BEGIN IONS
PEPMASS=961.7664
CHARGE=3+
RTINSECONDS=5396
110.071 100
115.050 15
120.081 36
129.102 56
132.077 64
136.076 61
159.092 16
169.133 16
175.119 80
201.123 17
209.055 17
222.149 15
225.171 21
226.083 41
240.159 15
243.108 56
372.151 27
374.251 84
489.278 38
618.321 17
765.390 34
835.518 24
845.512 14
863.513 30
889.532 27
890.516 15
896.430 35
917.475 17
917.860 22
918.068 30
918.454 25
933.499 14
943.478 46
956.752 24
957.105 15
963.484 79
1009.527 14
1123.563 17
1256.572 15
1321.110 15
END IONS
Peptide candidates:
- NQEYETLDHLEC[Carbamidomethyl]DLNLMFEN[Deamidated]AKR [0.90]
Calculated monoisotopic mass: 2882.2851 Da
Intensity explained: 50%
Backbone bonds with an ion: 9 of 22
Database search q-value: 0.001
Protein match: Protein polybromo-1 (PBRM1, Q86U86)
Location: 439-461
Neutral mass: 2882.277 Da
Fragment ions:
110.07  imm H
120.08  imm F
136.08  imm Y
175.12  y1
226.08  b2-NH3
243.11  b2
372.15  b3
374.25  y3
489.28  y4
618.32  y5
765.39  y6
896.43  y7
1123.56  y9
1256.57  y20(2+)
1321.11  y21(2+)

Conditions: Source organism: Homo sapiens. The sample: strain: Expi293F; material: purified recombinant PBAF complex bound to acetylated nucleosome; treatment: DSS cross-linking with ADP-BeF3. The proteins underwent trypsin digestion. Run on Q Exactive, fragmented with HCD.